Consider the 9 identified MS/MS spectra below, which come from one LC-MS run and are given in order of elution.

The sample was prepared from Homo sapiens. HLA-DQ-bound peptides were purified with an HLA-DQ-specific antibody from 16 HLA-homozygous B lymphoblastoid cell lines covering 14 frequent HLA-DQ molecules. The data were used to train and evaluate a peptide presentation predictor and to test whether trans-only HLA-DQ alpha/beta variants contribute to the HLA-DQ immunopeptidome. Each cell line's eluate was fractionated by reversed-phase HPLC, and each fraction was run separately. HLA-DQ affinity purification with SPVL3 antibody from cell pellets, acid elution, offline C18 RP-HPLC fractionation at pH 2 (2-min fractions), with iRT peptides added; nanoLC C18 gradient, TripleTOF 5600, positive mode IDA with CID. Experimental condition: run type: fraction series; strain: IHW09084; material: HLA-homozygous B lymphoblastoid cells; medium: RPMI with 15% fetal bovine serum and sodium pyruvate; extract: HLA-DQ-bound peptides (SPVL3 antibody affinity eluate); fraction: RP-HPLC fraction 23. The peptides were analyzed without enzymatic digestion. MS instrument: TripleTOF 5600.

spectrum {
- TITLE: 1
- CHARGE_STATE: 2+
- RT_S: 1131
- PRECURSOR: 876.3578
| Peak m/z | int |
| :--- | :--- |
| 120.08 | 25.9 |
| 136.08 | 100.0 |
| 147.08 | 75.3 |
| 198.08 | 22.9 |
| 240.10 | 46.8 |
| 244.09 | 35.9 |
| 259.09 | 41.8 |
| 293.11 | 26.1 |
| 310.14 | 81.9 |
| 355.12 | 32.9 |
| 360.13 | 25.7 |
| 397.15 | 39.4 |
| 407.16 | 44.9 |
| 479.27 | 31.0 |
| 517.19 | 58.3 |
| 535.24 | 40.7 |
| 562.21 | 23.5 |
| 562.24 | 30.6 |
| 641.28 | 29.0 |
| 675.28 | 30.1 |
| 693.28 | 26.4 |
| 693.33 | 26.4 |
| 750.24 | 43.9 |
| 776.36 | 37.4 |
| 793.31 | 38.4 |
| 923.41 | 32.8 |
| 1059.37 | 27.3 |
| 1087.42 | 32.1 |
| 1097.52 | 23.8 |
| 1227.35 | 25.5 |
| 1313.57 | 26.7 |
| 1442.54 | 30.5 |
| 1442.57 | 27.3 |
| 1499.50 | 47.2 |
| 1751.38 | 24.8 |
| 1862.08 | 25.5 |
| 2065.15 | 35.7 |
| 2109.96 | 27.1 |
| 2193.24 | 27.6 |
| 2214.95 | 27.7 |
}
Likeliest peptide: SGSGSGFLTEM[Oxidation]EQDYQ
Assignment confidence: 90%
PTMs: oxidation on M11; Formula: C72H106N18O31S; Calculated mass: 1750.6992 Da; From protein: Serglycin (SRGN, P10124); Stretches of unproven order: S1-L8, T9-E10, M11-D14
Peak assignments: y1 (147.08); y2 (310.14); y8 (1059.37); b8 (693.33); b10 (923.41); b14 (1442.57); y2-NH3 (293.11); y3-H2O (407.16); b9-H2O (776.36); imm. F (120.08)

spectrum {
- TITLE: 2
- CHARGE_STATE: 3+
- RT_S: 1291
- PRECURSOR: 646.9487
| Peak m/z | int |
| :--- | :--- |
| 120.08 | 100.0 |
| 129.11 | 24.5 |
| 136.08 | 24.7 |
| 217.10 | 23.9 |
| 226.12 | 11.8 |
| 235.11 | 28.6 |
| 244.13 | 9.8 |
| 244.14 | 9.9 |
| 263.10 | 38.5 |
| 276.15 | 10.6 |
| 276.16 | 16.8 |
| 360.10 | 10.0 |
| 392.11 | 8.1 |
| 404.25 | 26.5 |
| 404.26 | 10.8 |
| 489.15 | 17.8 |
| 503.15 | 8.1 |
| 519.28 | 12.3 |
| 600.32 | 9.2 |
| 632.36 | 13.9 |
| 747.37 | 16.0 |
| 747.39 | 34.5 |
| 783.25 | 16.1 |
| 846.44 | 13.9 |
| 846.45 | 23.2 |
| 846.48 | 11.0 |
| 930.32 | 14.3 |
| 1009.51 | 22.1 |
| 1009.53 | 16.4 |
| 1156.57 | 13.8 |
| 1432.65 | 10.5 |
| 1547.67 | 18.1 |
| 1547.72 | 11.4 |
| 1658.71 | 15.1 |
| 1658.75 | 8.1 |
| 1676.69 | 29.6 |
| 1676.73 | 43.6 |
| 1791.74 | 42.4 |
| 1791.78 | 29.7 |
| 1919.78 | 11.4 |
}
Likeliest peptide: FDEDEM[Oxidation]FYVDLDKKE
Assignment confidence: 99%
PTMs: oxidation on M6; Formula: C86H123N17O32S; Calculated mass: 1937.8241 Da; From protein: HLA class II histocompatibility antigen, DP alpha 1 chain (HLA-DPA1, P20036); Stretches of unproven order: F1-D2, E5-M6
Peak assignments: y2 (276.16); y3 (404.25); y4 (519.28); y5 (632.36); y6 (747.39); y7 (846.45); y8 (1009.53); y9 (1156.57); y11 (1432.65); y12 (1547.72); y13 (1676.73); b2 (263.10); b6 (783.25); b7 (930.32); b14 (1791.78); y13-H2O (1658.71); a2 (235.11); int(DEM[Oxidation]) (392.11); imm. Y (136.08)

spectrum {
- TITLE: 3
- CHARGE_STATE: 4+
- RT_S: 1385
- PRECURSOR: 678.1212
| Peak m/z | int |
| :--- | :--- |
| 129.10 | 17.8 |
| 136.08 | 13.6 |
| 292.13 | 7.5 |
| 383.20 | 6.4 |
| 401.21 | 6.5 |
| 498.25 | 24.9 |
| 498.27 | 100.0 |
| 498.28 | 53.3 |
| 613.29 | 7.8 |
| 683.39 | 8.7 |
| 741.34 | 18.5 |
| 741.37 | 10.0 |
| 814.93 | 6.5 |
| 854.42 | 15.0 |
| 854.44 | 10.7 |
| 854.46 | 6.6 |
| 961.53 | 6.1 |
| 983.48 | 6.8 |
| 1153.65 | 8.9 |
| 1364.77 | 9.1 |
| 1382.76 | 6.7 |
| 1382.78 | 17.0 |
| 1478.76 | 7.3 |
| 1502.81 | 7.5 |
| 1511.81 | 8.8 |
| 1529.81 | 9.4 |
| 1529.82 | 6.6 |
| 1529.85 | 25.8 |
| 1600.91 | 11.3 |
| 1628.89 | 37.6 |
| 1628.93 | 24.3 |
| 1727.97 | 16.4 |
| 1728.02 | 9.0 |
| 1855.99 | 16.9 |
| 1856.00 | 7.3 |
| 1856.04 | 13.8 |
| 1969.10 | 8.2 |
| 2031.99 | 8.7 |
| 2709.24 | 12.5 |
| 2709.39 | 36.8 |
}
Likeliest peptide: LQKKEIHLYQTFVVQLQDPREP
Assignment confidence: 90%
PTMs: none; Formula: C124H197N33O35; Calculated mass: 2708.4650 Da; From protein: Cytokine receptor common subunit gamma (IL2RG, P31785); Stretches of unproven order: L1-T11, R20-P22
Peak assignments: y3 (401.21); y4 (498.27); y5 (613.29); y6 (741.34); y7 (854.44); b11 (1382.78); b12 (1529.85); b13 (1628.93); b14 (1727.97); b15 (1856.04); b16 (1969.10); y3-H2O (383.20); b11-H2O (1364.77); b11-NH3++ (683.39); b12-H2O (1511.81); int(YQ) (292.13)

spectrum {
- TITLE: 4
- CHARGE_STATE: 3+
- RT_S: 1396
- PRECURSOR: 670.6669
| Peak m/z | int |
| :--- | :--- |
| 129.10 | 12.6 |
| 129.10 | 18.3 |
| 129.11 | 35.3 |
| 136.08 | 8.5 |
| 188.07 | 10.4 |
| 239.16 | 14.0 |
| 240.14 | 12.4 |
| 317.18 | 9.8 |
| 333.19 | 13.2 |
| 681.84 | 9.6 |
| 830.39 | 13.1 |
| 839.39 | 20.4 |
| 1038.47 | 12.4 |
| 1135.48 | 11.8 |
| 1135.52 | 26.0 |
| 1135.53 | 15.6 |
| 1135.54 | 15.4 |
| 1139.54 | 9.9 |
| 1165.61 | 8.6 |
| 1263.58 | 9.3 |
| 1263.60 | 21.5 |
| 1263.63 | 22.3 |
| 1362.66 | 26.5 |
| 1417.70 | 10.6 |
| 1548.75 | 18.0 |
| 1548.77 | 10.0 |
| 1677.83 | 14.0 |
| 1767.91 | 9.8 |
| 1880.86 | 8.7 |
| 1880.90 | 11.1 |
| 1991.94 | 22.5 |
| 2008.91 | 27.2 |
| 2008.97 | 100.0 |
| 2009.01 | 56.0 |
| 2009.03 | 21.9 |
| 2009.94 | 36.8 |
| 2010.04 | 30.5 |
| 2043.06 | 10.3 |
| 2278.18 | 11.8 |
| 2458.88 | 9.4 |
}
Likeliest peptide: KPWGRTASYTDVWEKW
Assignment confidence: 90%
PTMs: none; Formula: C95H132N24O25; Calculated mass: 2008.9795 Da; From protein: Glycosyltransferase 8 domain-containing protein 1 (GLT8D1, Q68CQ7); Stretches of unproven order: K1-D11, K15-W16
Peak assignments: y2 (333.19); b11 (1263.60); b12 (1362.66); b12++ (681.84); b13 (1548.77); b14 (1677.83); b14-H2O++ (830.39)

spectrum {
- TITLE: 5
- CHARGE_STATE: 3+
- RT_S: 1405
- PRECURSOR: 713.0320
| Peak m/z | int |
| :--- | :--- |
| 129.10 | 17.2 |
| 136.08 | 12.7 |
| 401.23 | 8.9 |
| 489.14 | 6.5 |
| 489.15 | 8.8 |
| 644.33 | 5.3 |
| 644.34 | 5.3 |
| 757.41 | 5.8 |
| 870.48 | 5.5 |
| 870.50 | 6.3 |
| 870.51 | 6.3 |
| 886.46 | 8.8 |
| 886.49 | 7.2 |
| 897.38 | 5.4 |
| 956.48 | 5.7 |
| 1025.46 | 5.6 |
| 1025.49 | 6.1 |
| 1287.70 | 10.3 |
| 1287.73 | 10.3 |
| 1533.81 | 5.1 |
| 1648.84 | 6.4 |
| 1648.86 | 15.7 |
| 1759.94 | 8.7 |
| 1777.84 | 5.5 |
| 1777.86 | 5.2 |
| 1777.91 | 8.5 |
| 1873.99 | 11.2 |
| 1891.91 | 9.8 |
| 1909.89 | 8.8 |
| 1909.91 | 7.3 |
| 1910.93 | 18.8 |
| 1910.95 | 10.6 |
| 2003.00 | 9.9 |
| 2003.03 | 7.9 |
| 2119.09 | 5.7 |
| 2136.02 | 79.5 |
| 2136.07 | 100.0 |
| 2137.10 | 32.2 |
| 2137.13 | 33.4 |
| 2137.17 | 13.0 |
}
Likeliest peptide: [Acetyl]-ALPFRKDLEKYKDLDED
Assignment confidence: 90%
PTMs: acetylation on the N-terminus; Formula: C96H149N23O32; Calculated mass: 2136.0739 Da; From protein: Tropomodulin-3 (TMOD3, Q9NYL9); Stretches of unproven order: A1-L2, P3-D7, L8-E9, Y11-L14, D15-D17
Peak assignments: y7 (897.38); y8 (1025.49); y15 (1910.95); b7 (870.48); b14 (1759.94); y13-H2O (1648.84)

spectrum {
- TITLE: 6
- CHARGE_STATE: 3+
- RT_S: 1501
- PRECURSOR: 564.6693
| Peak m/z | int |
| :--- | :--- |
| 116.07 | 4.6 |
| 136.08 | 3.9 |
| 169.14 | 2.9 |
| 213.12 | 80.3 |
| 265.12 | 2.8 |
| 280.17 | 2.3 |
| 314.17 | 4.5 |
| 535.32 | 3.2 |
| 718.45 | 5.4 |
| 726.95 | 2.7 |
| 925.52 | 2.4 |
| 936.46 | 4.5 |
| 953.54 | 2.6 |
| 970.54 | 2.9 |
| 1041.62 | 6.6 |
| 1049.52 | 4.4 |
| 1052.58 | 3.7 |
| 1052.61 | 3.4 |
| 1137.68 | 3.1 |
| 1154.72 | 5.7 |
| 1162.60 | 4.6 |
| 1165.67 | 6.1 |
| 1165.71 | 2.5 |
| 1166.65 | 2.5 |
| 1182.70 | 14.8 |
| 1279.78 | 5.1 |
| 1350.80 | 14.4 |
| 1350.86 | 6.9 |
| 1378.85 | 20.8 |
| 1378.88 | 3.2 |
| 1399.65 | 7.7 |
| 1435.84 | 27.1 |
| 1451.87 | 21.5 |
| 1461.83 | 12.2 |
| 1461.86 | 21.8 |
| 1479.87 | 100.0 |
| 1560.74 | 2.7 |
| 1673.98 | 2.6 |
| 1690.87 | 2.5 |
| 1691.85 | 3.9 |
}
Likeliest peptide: APRQLRTFVLPVTPP
Assignment confidence: 90%
PTMs: none; Formula: C79H130N22O19; Calculated mass: 1690.9883 Da; From protein: Intercellular adhesion molecule 3 (ICAM3, P32942); Stretches of unproven order: A1-F8
Peak assignments: y2 (213.12); y3 (314.17); b8 (970.54); b9++ (535.32); b10 (1182.70); b11 (1279.78); b12 (1378.85); b13 (1479.87); y12-NH3 (1350.80); b8-NH3 (953.54); b9-NH3 (1052.61); b10-NH3 (1165.67); b13-H2O (1461.86); a10 (1154.72); a13 (1451.87)

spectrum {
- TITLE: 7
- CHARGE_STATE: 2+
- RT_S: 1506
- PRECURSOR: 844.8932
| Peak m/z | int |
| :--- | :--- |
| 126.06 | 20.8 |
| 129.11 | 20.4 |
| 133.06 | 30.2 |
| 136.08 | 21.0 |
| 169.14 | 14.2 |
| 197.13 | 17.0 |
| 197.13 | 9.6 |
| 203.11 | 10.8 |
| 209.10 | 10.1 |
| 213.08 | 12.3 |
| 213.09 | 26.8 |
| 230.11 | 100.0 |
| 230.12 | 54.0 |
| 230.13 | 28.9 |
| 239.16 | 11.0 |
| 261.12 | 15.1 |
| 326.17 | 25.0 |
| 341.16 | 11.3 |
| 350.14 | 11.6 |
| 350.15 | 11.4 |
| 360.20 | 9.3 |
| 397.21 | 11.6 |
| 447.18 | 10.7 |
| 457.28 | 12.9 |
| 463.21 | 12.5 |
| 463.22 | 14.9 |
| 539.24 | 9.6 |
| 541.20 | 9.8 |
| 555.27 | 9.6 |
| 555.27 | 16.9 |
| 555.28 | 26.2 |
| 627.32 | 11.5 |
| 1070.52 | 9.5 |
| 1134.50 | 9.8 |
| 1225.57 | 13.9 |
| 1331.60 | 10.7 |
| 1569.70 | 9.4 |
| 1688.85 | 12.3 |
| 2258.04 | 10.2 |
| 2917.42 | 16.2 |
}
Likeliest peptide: TTM[Oxidation]IVQWEEPVEPN
Assignment confidence: 90%
PTMs: oxidation on M3; Formula: C74H113N17O26S; Calculated mass: 1687.7763 Da; From protein: Receptor-type tyrosine-protein phosphatase S (PTPRS, Q13332); Stretches of unproven order: T1-M3, V5-E9, P10-E12
Peak assignments: y1 (133.06); y2 (230.11); y5 (555.27); b3 (350.14); b4 (463.22); b9 (1134.50); y2-NH3 (213.09); y13-H2O (1569.70); b9-CH4SO (1070.52); int(EPV) (326.17)

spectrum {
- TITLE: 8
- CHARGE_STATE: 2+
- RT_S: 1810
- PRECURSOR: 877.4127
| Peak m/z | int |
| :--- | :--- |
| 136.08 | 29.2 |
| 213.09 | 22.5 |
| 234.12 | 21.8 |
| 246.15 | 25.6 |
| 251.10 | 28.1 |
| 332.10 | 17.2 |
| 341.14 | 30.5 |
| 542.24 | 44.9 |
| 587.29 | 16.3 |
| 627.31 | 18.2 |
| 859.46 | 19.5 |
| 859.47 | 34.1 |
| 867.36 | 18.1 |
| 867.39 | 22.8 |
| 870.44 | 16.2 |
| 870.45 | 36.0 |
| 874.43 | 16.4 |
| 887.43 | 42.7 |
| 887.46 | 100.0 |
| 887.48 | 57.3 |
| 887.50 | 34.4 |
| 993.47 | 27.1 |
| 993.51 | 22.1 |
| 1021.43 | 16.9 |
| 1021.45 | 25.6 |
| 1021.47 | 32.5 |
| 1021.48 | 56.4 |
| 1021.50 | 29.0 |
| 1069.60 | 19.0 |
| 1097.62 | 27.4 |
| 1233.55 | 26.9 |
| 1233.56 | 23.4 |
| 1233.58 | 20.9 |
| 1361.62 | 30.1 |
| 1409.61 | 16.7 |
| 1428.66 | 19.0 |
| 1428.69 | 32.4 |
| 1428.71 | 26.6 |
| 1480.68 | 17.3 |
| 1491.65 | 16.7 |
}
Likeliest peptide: NFDLNRNFPDQFVQ
Assignment confidence: 90%
PTMs: none; Formula: C79H112N22O24; Calculated mass: 1752.8220 Da; From protein: Carboxypeptidase D (CPD, O75976); Stretches of unproven order: N1-N7, P9-D10, V13-Q14
Peak assignments: y2 (246.15); b7 (874.43); b8 (1021.48); b10 (1233.56); b11 (1361.62); b12-NH3 (1491.65); a2 (234.12)

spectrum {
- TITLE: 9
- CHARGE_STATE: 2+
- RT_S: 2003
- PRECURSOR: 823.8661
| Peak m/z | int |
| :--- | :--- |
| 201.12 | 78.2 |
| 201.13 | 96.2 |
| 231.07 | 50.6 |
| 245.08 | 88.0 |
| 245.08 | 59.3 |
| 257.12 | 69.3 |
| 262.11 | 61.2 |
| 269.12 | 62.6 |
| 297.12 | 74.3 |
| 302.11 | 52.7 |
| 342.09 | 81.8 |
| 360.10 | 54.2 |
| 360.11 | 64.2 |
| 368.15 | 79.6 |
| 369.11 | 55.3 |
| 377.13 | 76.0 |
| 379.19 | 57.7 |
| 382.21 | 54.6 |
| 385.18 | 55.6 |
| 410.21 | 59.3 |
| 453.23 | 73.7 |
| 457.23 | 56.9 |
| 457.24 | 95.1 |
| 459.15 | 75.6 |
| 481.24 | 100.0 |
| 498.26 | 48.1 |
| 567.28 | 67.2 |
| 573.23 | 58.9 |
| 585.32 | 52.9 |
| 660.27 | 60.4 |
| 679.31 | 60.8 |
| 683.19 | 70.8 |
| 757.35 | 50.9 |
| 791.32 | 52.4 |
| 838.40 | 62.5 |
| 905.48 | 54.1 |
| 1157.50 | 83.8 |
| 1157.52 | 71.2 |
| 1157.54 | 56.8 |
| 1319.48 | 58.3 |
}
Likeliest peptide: GAANALSGDVWDIDNE
Assignment confidence: 90%
PTMs: none; Formula: C69H103N19O28; Calculated mass: 1645.7220 Da; From protein: Transferrin receptor protein 1 (TFRC, P02786); Stretches of unproven order: G1-A5, S7-D9, W11-D12, N15-E16
Peak assignments: y2 (262.11); y3 (377.13); y6 (791.32); b5 (385.18); b6 (498.26); b9 (757.35); b12 (1157.52); y2-NH3 (245.08); y3-NH3 (360.11); b4-NH3 (297.12); b6-NH3 (481.24); b10-H2O (838.40)